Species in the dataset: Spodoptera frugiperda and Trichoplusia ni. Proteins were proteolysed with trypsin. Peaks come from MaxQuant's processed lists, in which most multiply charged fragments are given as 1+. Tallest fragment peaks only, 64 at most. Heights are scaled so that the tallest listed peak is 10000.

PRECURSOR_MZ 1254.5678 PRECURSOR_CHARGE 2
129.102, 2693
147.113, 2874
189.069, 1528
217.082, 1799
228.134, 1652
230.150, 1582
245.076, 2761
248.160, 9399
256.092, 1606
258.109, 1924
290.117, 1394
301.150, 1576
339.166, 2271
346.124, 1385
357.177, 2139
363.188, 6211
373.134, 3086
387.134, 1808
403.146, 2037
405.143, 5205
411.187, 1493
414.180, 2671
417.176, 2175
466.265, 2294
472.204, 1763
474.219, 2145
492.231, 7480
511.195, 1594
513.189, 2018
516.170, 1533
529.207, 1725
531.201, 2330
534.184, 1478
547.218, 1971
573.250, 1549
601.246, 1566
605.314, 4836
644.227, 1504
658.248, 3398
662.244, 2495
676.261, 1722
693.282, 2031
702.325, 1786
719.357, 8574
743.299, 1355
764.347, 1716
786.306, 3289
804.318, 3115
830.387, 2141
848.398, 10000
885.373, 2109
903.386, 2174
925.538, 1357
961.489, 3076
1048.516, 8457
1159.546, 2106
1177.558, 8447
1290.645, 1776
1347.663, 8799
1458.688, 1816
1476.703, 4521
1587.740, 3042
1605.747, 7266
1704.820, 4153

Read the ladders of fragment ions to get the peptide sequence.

The 2+ precursor at m/z 1254.5678 corresponds to a neutral mass of 2507.121 Da.

Here is the y series, read from the C-terminus and starting from water plus a proton (19.018):
y1 147.113: +128.095 = K
y2 248.160: +101.047 = T
y3 363.188: +115.028 = D
y4 492.231: +129.043 = E
y5 605.314: +113.083 = L/I
y6 719.357: +114.043 = N
y7 848.398: +129.041 = E
y8 961.489: +113.091 = L/I
y9 1048.516: +87.027 = S
y10 1177.558: +129.042 = E
y11 1290.645: +113.087 = L/I
y12 1347.663: +57.018 = G
y13 1476.703: +129.040 = E
y14 1605.747: +129.044 = E
y15 1704.820: +99.073 = V
Last y ion to MH+: 803.31 = unidentified residues

b series, N-terminal residue first, counted from a proton (1.007):
b? 547.218: +546.211 = unidentified residues
b? 676.261: +129.043 = E
b? 804.318: +128.057 = Q
b? 903.386: +99.068 = V

Reading, N- to C-terminus: {546.211}EQVEEGLESLENLEDTK (unresolved stretches are given as masses). L is written for L/I.

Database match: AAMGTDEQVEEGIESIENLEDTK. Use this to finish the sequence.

The gap of 546.211 is AAMGTD, calculated 546.211.
The peptide's calculated mass is 2507.122 Da.

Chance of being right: 0.99
Annotation: {"129.10": "y1-H2O", "147.11": "y1", "189.07": "internal MG", "217.08": "internal TD", "228.13": "internal QV", "230.15": "y2-H2O", "245.08": "internal DE", "248.16": "y2", "258.11": "internal EQ", "290.12": "internal MGT", "339.17": "internal EQV-H2O", "346.12": "internal TDE", "357.18": "internal EQV", "363.19": "y3", "373.13": "internal DEQ", "403.15": "internal GTDE", "405.14": "internal MGTD", "414.18": "b5-H2O", "472.20": "internal DEQV", "474.22": "y4-H2O", "492.23": "y4", "529.21": "b6-H2O", "547.22": "b6", "605.31": "y5", "658.25": "b7-H2O", "676.26": "b7", "702.33": "y6-NH3", "719.36": "y6", "786.31": "b8-H2O", "804.32": "b8", "830.39": "y7-H2O", "848.40": "y7", "885.37": "b9-H2O", "903.39": "b9", "961.49": "y8", "1048.52": "y9", "1159.55": "y10-H2O", "1177.56": "y10", "1290.65": "y11", "1347.66": "y12", "1458.69": "y13-H2O", "1476.70": "y13", "1587.74": "y14-H2O", "1605.75": "y14", "1704.82": "y15"}